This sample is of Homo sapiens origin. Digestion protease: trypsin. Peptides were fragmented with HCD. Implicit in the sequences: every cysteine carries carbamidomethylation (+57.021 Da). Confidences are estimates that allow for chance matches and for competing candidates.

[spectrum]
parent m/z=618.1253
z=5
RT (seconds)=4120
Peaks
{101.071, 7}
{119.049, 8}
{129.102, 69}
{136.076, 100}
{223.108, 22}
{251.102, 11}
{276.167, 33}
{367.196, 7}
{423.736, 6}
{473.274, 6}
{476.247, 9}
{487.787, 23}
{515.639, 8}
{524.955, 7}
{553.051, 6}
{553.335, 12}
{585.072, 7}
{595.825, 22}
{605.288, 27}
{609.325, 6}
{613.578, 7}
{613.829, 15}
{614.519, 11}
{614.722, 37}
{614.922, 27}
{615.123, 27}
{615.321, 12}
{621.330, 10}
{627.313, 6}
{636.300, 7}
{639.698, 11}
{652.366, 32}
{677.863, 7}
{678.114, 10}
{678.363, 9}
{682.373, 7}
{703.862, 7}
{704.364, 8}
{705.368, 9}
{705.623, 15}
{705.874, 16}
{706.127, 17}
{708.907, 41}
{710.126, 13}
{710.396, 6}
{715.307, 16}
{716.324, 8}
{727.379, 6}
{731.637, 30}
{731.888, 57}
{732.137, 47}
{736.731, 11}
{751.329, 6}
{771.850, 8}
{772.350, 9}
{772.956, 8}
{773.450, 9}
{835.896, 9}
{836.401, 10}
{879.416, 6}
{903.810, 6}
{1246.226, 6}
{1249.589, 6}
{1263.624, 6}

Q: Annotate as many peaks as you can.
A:
276.167,y2 +TR
476.247,y4 +AE
605.288,y5 +E
367.196,y6 2+ +K
423.736,y7 2+ +L
487.787,y8 2+ +K
595.825,y10 2+ +TD
652.366,y11 2+ +L
708.907,y12 2+ +I
772.956,y13 2+ +K
515.639,y13 3+
553.335,y14 3+ +I
682.373,y17 3+ +EEE
736.731,y18 3+ +Y
251.102,b2 +YS
636.300,b5 +QKE
751.329,b6 +D
879.416,b7 +K
715.307,b11 2+
771.850,b12 2+ +I
835.896,b13 2+ +K
223.108,a2
614.519,precursor-H2O 5+
614.722,precursor-NH3 5+
101.071,imm Q
136.076,imm Y
614.922,precursor-NH3 5+ M+1
615.123,precursor-NH3 5+ M+2
615.321,precursor-NH3 5+ M+3
772.350,b12 2+ M+1
836.401,b13 2+ M+1

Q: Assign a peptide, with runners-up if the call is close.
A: YSQKEDKYEEEIKILTDKLKEAETR, probability 99%

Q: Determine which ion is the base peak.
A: That peak, m/z 136.076, is imm Y: the immonium ion of tyrosine.

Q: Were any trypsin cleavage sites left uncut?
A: After K4, K7, K13, K18 and K20; 5 in total.

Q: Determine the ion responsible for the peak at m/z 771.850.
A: m/z 771.850 represents b12 2+, namely the first 12 residues (YSQKEDKYEEEI), charge 2+.